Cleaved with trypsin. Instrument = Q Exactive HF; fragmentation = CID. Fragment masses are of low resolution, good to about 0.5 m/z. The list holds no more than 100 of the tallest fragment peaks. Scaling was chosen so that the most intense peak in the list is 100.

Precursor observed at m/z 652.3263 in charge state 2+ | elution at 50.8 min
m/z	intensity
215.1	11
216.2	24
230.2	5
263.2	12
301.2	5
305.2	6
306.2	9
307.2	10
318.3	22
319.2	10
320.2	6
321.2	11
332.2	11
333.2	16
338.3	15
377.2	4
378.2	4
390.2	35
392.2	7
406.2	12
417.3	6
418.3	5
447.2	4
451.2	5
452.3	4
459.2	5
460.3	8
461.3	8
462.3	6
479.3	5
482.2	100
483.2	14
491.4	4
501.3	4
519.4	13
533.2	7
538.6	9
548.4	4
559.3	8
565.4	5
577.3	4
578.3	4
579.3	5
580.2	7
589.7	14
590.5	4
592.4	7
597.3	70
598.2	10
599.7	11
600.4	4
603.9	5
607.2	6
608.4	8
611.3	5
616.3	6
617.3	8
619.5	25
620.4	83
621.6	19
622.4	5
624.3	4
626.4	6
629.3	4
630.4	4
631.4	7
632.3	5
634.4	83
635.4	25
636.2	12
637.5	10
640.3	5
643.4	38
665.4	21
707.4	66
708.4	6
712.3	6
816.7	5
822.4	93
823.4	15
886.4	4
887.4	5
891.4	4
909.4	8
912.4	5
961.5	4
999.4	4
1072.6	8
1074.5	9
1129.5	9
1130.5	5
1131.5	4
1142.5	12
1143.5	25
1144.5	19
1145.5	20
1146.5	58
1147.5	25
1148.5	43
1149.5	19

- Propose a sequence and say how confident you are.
  [+304.2071]-SSIDDSYGR
Estimated probability: 99%

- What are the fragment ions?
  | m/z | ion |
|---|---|
| 482.2 | y4 |
| 822.4 | b5 |
| 597.3 | y5 |
| 707.4 | b4 |
| 643.4 | p-18(2+) |
| 823.4 | b5 isotope |
| 483.2 | y4 isotope |
| 215.1 | y2-17 |
| 598.2 | y5 isotope |
| 1129.5 | b8 |
| 1072.6 | b7 |
| 909.4 | b6 |
| 392.2 | b1 |
| 592.4 | b3 |
| 580.2 | y5-17 |
| 708.4 | b4 isotope |
| 712.3 | y6 |
| 912.4 | y8 |
| 479.3 | b2 |
| 1130.5 | b8 isotope |
| 579.3 | y5-18 |
| 451.2 | a2 |
| 891.4 | b6-18 |
| 377.2 | y3-18 |

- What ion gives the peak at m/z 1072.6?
  At m/z 1072.6 the ion is b7, which denotes the first 7 residues (SSIDDSY), charge 1+.

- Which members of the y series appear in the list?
  y4, y5, y6 and y8.

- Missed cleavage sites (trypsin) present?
  None.